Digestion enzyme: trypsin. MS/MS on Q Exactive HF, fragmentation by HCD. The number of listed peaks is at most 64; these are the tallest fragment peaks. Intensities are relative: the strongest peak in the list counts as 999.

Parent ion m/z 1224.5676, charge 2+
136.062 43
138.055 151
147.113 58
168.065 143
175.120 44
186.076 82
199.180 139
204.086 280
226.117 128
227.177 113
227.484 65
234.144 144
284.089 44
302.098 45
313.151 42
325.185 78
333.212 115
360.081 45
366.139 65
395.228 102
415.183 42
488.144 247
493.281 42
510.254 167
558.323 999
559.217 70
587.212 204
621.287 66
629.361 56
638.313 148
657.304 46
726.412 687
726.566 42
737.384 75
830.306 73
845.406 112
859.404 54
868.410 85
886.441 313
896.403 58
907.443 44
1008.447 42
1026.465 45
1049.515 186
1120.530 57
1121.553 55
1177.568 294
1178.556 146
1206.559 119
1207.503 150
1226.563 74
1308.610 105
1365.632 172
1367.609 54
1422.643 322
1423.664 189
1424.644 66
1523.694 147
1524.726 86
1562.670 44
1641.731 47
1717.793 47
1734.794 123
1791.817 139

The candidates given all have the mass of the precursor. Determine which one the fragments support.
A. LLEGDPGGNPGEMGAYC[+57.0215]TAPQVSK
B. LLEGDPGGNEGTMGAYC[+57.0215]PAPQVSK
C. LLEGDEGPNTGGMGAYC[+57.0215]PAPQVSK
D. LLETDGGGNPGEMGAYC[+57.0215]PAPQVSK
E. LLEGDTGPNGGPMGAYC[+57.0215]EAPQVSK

Choose C, LLEGDEGPNTGGMGAYC[+57.0215]PAPQVSK.

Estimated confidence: confident, 99%
Fragment assignments: 558.323 y5, 726.412 y7, 1422.643 y14, 886.441 y8, 1177.568 y11, 1049.515 y9, 1365.632 y13, 510.254 b5-H2O, 1523.694 y15, 234.144 y2, 1791.817 y18, 199.180 a2, 226.117 internal PQ, 1734.794 y17, 333.212 y3, 227.177 b2, 1308.610 y12, 395.228 b4-H2O, 325.185 internal PQV, 147.113 y1, 896.403 y18 2+, 1120.530 y10, 629.361 y6, 1717.793 y17-NH3, 657.304 b6, 1026.465 b10, 302.098 internal EGD, 284.089 internal EGD-H2O, 1562.670 b16, 415.183 internal LEGD, 313.151 internal PNT, 1008.447 b10-H2O